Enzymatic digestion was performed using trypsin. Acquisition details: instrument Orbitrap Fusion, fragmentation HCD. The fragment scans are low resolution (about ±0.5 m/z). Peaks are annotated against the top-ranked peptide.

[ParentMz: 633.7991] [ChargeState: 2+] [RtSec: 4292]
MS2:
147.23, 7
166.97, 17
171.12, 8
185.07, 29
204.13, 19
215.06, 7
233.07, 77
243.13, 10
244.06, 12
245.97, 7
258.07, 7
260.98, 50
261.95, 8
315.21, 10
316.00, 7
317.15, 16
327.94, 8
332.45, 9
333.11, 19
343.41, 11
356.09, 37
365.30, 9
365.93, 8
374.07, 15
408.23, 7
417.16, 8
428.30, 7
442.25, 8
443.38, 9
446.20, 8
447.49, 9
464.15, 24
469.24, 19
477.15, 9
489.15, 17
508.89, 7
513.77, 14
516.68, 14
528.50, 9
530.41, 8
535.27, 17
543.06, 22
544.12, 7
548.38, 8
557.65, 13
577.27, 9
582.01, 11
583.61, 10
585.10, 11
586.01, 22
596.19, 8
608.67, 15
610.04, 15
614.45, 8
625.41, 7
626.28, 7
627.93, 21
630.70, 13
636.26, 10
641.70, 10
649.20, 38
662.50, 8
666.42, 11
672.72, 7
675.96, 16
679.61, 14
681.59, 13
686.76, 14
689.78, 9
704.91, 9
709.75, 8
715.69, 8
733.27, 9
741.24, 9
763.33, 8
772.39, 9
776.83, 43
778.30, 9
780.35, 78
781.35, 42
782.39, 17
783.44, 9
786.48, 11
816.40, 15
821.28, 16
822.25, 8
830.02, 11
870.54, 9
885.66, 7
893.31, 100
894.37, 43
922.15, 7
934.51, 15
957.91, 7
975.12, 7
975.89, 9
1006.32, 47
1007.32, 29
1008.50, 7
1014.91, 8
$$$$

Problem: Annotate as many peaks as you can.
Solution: 147.23 = y1 +K, 204.13 = y2 +G, 333.11 = y3 +E, 464.15 = y4 +M, 535.27 = y5 +A, 649.20 = y6 +N, 780.35 = y7 +M, 893.31 = y8 +L, 1006.32 = y9 +I, 260.98 = b2 +EM, 374.07 = b3 +I, 934.51 = b8, 446.20 = y4-H2O, 763.33 = y7-NH3, 243.13 = b2-H2O, 356.09 = b3-H2O, 469.24 = b4-H2O, 233.07 = a2, 781.35 = y7 isotope, 894.37 = y8 isotope, 1007.32 = y9 isotope

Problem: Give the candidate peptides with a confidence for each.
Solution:
#1 EMILMNAMEGK (confident)

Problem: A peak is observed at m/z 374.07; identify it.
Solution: The ion b3 accounts for m/z 374.07: the first 3 residues (EMI), charge 1+.

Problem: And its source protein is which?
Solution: short-chain-enoyl-CoA hydratase (crt, D6GPX4), residues 69 to 79.

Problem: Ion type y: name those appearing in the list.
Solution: y1, y2, y3, y4, y5, y6, y7, y8 and y9.

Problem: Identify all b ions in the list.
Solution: b2, b3 and b8.